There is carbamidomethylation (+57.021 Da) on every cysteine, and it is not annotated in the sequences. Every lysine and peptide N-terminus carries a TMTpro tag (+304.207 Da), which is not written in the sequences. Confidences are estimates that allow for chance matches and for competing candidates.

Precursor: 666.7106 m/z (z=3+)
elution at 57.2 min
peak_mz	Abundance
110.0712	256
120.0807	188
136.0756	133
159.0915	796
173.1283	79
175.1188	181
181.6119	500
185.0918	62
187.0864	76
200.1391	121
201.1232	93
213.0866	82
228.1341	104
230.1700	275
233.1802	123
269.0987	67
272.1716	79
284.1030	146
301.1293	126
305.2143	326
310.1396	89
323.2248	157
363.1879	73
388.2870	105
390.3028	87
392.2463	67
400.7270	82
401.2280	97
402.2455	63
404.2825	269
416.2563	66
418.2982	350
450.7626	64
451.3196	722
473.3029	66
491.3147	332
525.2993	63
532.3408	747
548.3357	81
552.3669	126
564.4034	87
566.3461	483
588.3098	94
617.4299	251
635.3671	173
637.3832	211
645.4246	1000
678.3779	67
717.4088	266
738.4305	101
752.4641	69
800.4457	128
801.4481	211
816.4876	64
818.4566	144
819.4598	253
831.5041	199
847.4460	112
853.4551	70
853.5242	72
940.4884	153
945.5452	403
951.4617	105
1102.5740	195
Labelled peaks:
451.32,y1
566.35,y2
637.38,y3
738.43,y4
853.46,y5
940.49,y6
418.30,b1
532.34,b2
645.42,b3
831.50,b4
945.55,b5
548.34,y2-H2O
390.30,a1
617.43,a3
173.13,internal IS-CO
200.14,internal NI-CO
201.12,internal IS
228.13,internal NI
301.13,internal WN
159.09,Imm-W
305.21,cleaved tag
Best candidate: LNIWNISDTADK (99%)
Modifications: only the fixed ones
Matched intensity: 52%
Backbone bonds with an ion: 11 of 11
Taxon: Homo sapiens
Residues whose order the peaks leave open: none

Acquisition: The sample under study is from Homo sapiens. Urea lysis, reduction and alkylation, chloroform-methanol precipitation, LysC/trypsin digestion, TMT labelling, basic pH reversed-phase fractionation (96 concatenated to 24, 12 analysed), LC-MS/MS on Orbitrap Eclipse. Sample conditions: material: Merkel cell carcinoma cells. Proteins were cut into peptides with trypsin. Fragmentation was carried out by HCD, with Orbitrap Eclipse as the instrument.